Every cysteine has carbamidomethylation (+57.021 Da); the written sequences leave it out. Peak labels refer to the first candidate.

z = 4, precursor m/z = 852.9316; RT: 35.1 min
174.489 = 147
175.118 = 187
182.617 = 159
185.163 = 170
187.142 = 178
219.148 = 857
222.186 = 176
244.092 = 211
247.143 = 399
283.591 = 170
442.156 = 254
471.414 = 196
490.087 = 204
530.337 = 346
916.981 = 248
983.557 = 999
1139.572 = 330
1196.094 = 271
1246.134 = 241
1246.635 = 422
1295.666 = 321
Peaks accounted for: 983.557 y8 | 219.148 a2 | 1246.635 y21²⁺ M+1 | 247.143 b2 | 530.337 y4 | 1295.666 y22²⁺ | 916.981 y15²⁺ | 1246.134 y21²⁺ | 244.092 int. NE | 175.118 y1
Proposed sequence: FVNEDTIVTIVETDKNDSNYKPLQDNLKR [strong, 90%]
Mods: none | Molecular formula: C148H238N40O52 | Calculated mass: 3407.7209 Da | Precursor mass error: -6.9 ppm | Intensity explained: 65% | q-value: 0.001 | Measured neutral mass: 3407.697 Da | Order not shown by the fragments: F1-V2, N3-I7, T9-D14, K15-K21, P22-D25, N26-K28

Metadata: Organism(s): Flavobacterium johnsoniae UW101. Sample conditions: strain: UW101; material: soluble fraction; extract: SDS-PAGE gel bands, trypsin digest. The proteins had been digested by trypsin. Recorded on Orbitrap Fusion Lumos.